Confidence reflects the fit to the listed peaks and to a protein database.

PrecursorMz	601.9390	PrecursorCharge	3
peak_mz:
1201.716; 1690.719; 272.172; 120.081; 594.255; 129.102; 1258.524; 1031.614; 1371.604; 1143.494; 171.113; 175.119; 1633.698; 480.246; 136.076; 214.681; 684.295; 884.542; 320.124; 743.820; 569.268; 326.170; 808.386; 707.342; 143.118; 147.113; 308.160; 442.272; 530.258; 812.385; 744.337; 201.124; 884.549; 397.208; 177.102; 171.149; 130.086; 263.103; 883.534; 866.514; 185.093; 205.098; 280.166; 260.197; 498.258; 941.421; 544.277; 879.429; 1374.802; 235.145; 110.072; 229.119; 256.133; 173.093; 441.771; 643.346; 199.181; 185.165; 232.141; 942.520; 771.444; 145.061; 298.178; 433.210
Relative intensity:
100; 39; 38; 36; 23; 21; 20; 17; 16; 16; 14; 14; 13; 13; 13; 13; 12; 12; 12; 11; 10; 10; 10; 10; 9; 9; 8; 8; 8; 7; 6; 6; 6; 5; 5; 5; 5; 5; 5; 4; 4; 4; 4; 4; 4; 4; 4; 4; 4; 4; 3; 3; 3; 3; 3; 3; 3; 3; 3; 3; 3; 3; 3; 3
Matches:
  IGFDLDSDEKDSSYGR (near certain)
PTMs: none; Mass error: -0.4 ppm; Explained intensity: 37%; Bonds covered: 11 of 15; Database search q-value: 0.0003; Protein match: Clp R domain-containing protein (LOC100825356, I1ITH3); Location: 768-783; Taxon: Brachypodium distachyon
Peaks accounted for: [(120.08, "imm(F)"), (136.08, "imm(Y)"), (143.12, "a2"), (171.11, "b2"), (175.12, "y1"), (232.14, "y2"), (320.12, "int(GFD)"), (433.21, "b4"), (569.27, "y5"), (684.30, "y6"), (743.82, "y13 2+"), (812.39, "y7"), (1143.49, "y10"), (1258.52, "y11"), (1371.60, "y12"), (1633.70, "y14"), (1690.72, "y15")]

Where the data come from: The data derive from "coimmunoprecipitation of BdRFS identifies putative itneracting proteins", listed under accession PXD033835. The sample was taken from Brachypodium distachyon. The study looks for proteins that interact with the Brachypodium distachyon Regulator of Stress and Flowering protein (BdRFS) in healthy leaf tissue. An N-terminally His-SUMO-tagged BdRFS, truncated by its first 45 residues to make it soluble, was used as bait for co-immunoprecipitation, and the eluted proteins were identified by LC-MS/MS. Experimental condition: material: leaf; health: healthy; extract: co-immunoprecipitation eluate, in-gel trypsin digest. Cleaved with trypsin. The mass spectrometer used for acquisition was Q Exactive HF. The software merged each recognised isotope cluster into one peak at charge 1.